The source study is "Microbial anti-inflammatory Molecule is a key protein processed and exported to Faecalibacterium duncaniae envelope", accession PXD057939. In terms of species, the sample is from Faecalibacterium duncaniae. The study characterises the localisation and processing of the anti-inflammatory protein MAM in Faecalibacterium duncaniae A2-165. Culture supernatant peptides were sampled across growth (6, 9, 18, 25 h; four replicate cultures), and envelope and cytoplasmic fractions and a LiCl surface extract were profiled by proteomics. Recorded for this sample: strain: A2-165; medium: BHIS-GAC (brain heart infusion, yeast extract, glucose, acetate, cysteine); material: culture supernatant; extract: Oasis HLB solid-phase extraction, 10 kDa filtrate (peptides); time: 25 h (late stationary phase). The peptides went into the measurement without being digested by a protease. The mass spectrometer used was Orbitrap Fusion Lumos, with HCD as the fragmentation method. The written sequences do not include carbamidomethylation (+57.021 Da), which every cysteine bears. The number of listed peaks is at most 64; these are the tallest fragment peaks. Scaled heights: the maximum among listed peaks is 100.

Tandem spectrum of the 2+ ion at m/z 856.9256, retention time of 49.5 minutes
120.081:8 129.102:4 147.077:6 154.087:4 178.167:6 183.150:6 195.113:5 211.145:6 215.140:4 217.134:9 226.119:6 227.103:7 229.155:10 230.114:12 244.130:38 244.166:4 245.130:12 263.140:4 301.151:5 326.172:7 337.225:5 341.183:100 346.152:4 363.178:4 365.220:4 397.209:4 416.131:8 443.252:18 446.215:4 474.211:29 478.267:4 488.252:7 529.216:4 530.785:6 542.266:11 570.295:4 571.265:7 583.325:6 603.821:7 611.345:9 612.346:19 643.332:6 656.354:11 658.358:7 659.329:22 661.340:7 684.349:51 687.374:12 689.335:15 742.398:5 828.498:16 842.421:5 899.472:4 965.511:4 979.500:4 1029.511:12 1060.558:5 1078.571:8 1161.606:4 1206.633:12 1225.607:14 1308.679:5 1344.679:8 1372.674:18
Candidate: [Gln->pyro-Glu]-QPHQPLPPTVM[Oxidation]FPPQ - 0.99
Mods: cyclisation to pyroglutamate on the N-terminus and oxidation on M11
Molecular formula: C80H117N19O21S
Monoisotopic mass: 1711.8392 Da
Precursor mass error: -1.5 ppm
Matched intensity: 63%
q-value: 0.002
Source protein: Beta-casein (CSN2, P02666)
Location: 161-175
Organism: Bos taurus
Residues the ladder does not order: Q1-H3, P7-T9
Peaks accounted for: 147.08 -> y1, 244.13 -> y2, 341.18 -> y3, 488.25 -> y4, 1029.51 -> y9, 346.15 -> b3, 474.21 -> b4, 571.27 -> b5, 684.35 -> b6, 979.50 -> b9, 1078.57 -> b10, 1225.61 -> b11, 1372.67 -> b12, 226.12 -> y2-H2O, 227.10 -> y2-NH3, 965.51 -> y9-CH4SO, 1060.56 -> b10-H2O, 530.79 -> b10-H2O^2+, 1161.61 -> b11-CH4SO, 1308.68 -> b12-CH4SO, 446.22 -> a4, 656.35 -> a6, 1344.68 -> a12, 183.15 -> PL-CO internal, 195.11 -> PP internal, 211.15 -> PL internal, 217.13 -> FP-CO internal, 245.13 -> FP internal, 363.18 -> PHQ internal, 542.27 -> PPTVM[Oxidation] internal, 689.34 -> PPTVM[Oxidation]F internal, 120.08 -> Imm-F